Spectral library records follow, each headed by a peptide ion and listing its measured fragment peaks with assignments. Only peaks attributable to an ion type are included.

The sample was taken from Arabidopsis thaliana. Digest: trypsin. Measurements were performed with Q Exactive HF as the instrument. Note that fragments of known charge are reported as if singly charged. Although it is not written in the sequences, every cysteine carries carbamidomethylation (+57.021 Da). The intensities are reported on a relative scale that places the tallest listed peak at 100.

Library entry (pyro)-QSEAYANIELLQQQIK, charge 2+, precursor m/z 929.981
mass = 130.086; y = 3; id = y1-NH3
mass = 136.076; y = 13; id = Y immonium
mass = 147.113; y = 9; id = y1
mass = 199.071; y = 3; id = b2
mass = 201.087; y = 8; id = internal EA
mass = 207.112; y = 3; id = internal AY-CO
mass = 235.107; y = 4; id = internal AY
mass = 257.124; y = 3; id = internal QQ
mass = 260.197; y = 4; id = y2
mass = 299.171; y = 2; id = internal ANI
mass = 310.102; y = 7; id = b3-H2O
mass = 328.113; y = 36; id = b3
mass = 349.149; y = 9; id = internal YAN
mass = 357.176; y = 3; id = internal NIE
mass = 371.155; y = 7; id = a4
mass = 371.229; y = 4; id = y3-NH3
mass = 381.139; y = 8; id = b4-H2O
mass = 385.182; y = 2; id = internal QQQ
mass = 388.255; y = 8; id = y3
mass = 399.150; y = 100; id = b4
mass = 428.213; y = 2; id = internal ANIE
mass = 462.232; y = 2; id = internal YANI
mass = 470.257; y = 3; id = internal NIEL
mass = 499.287; y = 7; id = y4-NH3
mass = 516.313; y = 15; id = y4
mass = 534.218; y = 13; id = a5
mass = 544.205; y = 3; id = b5-H2O
mass = 562.213; y = 45; id = b5
mass = 615.239; y = 2; id = b6-H2O
mass = 627.347; y = 8; id = y5-NH3
mass = 633.250; y = 25; id = b6
mass = 644.373; y = 23; id = y5
mass = 730.268; y = 3; id = b7-NH3
mass = 747.291; y = 7; id = b7
mass = 757.456; y = 26; id = y6
mass = 842.358; y = 2; id = b8-H2O
mass = 860.377; y = 29; id = b8
mass = 870.540; y = 27; id = y7
mass = 972.393; y = 4; id = b9-NH3
mass = 981.567; y = 7; id = y8-H2O
mass = 989.416; y = 4; id = b9
mass = 999.581; y = 54; id = y8
mass = 1112.664; y = 22; id = y9
mass = 1209.679; y = 6; id = y10-NH3
mass = 1226.709; y = 37; id = y10
mass = 1280.717; y = 8; id = y11-NH3
mass = 1297.745; y = 37; id = y11
Probability correct: 99%